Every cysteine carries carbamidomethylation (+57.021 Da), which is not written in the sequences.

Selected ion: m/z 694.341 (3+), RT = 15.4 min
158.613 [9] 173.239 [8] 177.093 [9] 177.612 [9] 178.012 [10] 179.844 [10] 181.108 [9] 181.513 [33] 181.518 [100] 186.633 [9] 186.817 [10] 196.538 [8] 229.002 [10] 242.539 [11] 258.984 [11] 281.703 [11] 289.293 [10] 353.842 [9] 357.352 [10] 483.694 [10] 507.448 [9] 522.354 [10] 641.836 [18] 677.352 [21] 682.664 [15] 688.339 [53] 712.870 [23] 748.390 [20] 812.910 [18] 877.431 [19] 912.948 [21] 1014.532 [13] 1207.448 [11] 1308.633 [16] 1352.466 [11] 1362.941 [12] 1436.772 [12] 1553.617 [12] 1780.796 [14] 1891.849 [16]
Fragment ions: y15(2+) = 641.836 | y16(2+) = 677.352 | y17(2+) = 712.870 | y18(2+) = 748.390 | y19(2+) = 812.910 | y20(2+) = 877.431 | y21(2+) = 912.948 | precursor-H2O(3+) = 688.339
Sequence: QQAEEAAAPRPGTAAGGTAGGGR - very likely
Calculated mass: 2080.0046 Da; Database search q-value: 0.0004; Species: Chlamydomonas reinhardtii; Precursor neutral mass: 2080.001 Da; Residues whose order the peaks leave open: P9-R23

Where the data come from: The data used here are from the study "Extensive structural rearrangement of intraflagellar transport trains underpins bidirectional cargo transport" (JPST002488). The material is from Chlamydomonas reinhardtii. The sample: strain: CC-4422 (dhc1b-3, mt+); genotype: dhc1b-3 temperature-sensitive dynein-2 heavy chain mutant; material: cilia; treatment: 34 °C for 10 hours, in situ DSSO cross-linking; medium: Tris-acetate-phosphate (TAP); extract: DSSO cross-linked peptides, size exclusion chromatography fraction; fraction: SEC C4. Digested with trypsin. The instrument used was Orbitrap Eclipse.